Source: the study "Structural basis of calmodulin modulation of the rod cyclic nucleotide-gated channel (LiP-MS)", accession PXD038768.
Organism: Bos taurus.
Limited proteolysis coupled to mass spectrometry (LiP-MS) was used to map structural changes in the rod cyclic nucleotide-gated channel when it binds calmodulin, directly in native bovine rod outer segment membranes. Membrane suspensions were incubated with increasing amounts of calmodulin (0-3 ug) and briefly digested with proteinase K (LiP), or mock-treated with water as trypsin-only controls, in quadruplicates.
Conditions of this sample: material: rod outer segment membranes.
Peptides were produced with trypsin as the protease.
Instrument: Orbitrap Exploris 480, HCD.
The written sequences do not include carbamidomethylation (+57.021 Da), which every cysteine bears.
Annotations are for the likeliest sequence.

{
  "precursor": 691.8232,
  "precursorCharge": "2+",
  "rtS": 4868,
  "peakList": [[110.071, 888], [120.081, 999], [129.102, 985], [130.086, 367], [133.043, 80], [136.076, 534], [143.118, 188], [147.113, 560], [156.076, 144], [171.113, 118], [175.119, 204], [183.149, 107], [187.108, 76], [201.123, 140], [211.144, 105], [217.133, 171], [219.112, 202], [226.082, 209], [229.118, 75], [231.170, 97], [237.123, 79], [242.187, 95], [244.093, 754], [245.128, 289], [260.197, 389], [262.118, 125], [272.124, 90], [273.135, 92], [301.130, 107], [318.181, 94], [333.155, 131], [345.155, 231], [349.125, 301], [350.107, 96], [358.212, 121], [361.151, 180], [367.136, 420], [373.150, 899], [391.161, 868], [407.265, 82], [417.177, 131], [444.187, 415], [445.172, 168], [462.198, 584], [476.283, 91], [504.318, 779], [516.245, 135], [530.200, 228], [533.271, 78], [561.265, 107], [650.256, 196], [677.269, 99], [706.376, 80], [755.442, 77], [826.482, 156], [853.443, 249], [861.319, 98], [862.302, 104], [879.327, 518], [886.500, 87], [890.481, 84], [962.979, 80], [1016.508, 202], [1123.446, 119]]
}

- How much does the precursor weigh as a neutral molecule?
  From (m/z − 1.00728) × 2 we get 1381.632 Da.

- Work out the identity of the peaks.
  147.113: y1 +K, 260.197: y2 +L, 407.265: y3 +F, 504.318: y4 +P, 706.376: y6 +SD, 853.443: y7 +F, 1016.508: y8 +Y, 367.136: b3 +NDH, 530.200: b4 +Y, 677.269: b5 +F, 879.327: b7 +SD, 1123.446: b9 +PF, 129.102: y1-18, 130.086: y1-17, 242.187: y2-18, 349.125: b3-18, 350.107: b3-17, 861.319: b7-18, 862.302: b7-17, 217.133: internal PF-28, 245.128: internal PF, 273.135: internal HY-28, 301.130: internal HY, 358.212: internal PFL, 110.071: immonium H, 120.081: immonium F, 136.076: immonium Y

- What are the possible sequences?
  NDHYFSDPFLK (confidence 99%)

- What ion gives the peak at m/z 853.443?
  The signal at m/z 853.443 corresponds to y7, namely the last 7 residues (FSDPFLK), charge 1+.

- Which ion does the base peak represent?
  The ion observed at m/z 120.081 is immonium F. It represents the immonium ion of phenylalanine.